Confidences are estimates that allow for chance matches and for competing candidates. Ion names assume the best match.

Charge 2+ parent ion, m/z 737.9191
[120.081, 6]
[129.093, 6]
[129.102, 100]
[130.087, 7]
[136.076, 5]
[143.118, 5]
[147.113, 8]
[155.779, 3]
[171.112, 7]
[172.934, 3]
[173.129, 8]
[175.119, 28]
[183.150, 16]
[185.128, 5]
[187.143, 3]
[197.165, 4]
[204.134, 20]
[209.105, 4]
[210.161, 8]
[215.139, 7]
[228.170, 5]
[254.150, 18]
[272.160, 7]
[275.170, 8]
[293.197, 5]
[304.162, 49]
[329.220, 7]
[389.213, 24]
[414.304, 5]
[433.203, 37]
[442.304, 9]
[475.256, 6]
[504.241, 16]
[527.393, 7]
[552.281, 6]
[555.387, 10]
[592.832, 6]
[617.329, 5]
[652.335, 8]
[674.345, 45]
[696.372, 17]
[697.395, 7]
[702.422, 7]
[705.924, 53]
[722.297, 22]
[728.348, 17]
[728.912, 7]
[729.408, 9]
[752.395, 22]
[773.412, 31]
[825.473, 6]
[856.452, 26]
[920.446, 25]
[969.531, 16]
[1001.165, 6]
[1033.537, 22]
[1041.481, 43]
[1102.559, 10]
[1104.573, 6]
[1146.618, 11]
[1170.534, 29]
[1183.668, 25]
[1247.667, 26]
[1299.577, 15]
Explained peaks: 147.113 y(1), 204.134 y(2), 275.170 y(3), 389.213 y(4), 504.241 y(5), 617.329 y(6), 674.345 y(7), 773.412 y(8), 920.446 y(9), 1033.537 y(10), 1146.618 y(11), 1247.667 y(12), 228.170 b(2), 329.220 b(3), 442.304 b(4), 555.387 b(5), 702.422 b(6), 129.102 y(1)-H2O, 130.087 y(1)-NH3, 856.452 y(9)-CH4SO, 969.531 y(10)-CH4SO, 1183.668 y(12)-CH4SO, 210.161 b(2)-H2O, 414.304 a(4), 527.393 a(5), 705.924 p-CH4SO++, 728.912 p-H2O++, 729.408 p-NH3++, 475.256 int. TLLM[Oxidation]
Rank 1: KVTLLM[Oxidation]VGLDNAGK
Estimated confidence: near certain, 99%
Competing matches: none in contention
Modified residues: oxidation on M6
Chemical formula: C64H115N17O20S
Calculated monoisotopic mass: 1473.8225 Da
Error: +0.8 ppm
Share of listed intensity explained: 55%
Cleavages seen: 12 of 13
Protein: ADP-ribosylation factor-like protein 13B (ARL13B, Q3SXY8)
Position in protein: 21-34
Protein's organism: Homo sapiens
Measured neutral mass: 1473.824 Da

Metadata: organism=Homo sapiens. Proteolytic enzyme: trypsin. Fragment ions were generated by HCD.